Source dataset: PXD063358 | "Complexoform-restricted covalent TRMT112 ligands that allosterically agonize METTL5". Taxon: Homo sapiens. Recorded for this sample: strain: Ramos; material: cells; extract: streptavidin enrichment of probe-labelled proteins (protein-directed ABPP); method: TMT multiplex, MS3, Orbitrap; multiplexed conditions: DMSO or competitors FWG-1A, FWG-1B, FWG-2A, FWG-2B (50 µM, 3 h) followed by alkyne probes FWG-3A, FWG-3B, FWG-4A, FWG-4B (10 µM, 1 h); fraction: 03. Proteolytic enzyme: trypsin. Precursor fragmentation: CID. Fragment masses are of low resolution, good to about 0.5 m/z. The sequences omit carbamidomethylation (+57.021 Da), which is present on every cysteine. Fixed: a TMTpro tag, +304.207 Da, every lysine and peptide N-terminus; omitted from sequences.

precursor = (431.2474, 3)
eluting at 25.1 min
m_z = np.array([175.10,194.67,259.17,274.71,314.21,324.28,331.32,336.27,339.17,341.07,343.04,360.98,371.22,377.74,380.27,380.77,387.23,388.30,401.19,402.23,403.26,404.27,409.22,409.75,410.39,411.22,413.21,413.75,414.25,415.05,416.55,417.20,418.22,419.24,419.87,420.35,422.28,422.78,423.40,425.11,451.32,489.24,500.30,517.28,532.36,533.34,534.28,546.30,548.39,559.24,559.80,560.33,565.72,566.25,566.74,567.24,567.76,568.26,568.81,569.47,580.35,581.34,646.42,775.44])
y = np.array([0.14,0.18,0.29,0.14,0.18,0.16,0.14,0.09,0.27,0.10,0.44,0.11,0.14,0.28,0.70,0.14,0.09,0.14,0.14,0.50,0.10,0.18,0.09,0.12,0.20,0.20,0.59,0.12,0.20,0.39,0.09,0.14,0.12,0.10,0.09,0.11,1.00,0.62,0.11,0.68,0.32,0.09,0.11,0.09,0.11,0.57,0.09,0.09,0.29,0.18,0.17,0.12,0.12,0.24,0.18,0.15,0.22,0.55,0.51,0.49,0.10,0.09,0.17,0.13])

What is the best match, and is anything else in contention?
VELEEGRR
Certainty: 99%

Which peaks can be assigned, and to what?
y6^2 380.27; b2 533.34; y4^2 259.17; b7^2 559.24; b1 404.27; b3 or y5 646.42; y2 331.32; y1 175.10; y3 or b4^2 388.30; b4 775.44; b2 M+1 534.28; y4 517.28

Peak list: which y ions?
y1, y2, y4 and y6.